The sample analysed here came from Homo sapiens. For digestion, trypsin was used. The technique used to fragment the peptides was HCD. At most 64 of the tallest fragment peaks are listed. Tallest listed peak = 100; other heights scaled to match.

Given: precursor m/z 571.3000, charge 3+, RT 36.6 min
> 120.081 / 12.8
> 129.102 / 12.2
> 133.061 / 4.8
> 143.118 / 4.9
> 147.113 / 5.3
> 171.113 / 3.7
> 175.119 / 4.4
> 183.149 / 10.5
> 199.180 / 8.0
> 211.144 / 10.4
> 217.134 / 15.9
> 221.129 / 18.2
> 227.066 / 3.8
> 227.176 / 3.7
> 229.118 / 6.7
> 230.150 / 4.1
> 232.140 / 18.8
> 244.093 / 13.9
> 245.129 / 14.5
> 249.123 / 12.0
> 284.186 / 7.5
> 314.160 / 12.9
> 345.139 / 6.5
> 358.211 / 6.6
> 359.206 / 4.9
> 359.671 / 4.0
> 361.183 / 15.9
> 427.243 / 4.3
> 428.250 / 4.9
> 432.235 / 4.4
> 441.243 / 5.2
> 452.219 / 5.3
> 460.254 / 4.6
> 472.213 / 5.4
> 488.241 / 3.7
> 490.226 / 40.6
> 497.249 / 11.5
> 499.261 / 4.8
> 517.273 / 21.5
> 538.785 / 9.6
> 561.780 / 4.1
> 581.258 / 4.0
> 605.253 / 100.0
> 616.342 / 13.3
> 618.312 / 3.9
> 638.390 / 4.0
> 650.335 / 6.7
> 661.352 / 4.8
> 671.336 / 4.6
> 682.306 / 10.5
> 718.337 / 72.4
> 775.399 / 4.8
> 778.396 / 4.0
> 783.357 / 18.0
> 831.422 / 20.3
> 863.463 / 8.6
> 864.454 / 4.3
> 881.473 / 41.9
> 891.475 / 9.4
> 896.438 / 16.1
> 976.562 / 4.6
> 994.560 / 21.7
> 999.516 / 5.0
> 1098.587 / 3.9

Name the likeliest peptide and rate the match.
DQTKPTPLILDEQ[+0.9840]GR
Confidence: almost certain, 99%

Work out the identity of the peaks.
- y5, 605.253
- y6, 718.337
- b8, 881.473
- y4, 490.226
- b9, 994.560
- y7, 831.422
- y2, 232.140
- y3, 361.183
- b2, 244.093
- int(PL-CO), 183.149
- int(PL), 211.144
- b8-H2O, 863.463
- int(LI-CO), 199.180
- int(LD), 229.118
- int(QTK), 358.211
- b3, 345.139
- y4-H2O, 472.213
- b8 2+, 441.243
- int(TKPT), 428.250
- b6, 671.336
- b8-H2O 2+, 432.235
- y1, 175.119
- b8-NH3, 864.454
- int(TK), 230.150
- y6 2+, 359.671
- b2-NH3, 227.066
- int(LI), 227.176

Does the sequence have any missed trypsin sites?
None.

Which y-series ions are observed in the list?
y1, y2, y3, y4, y5, y6 and y7.

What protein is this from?
U4/U6 small nuclear ribonucleoprotein Prp3 (PRPF3, O43395), residues 249 to 263.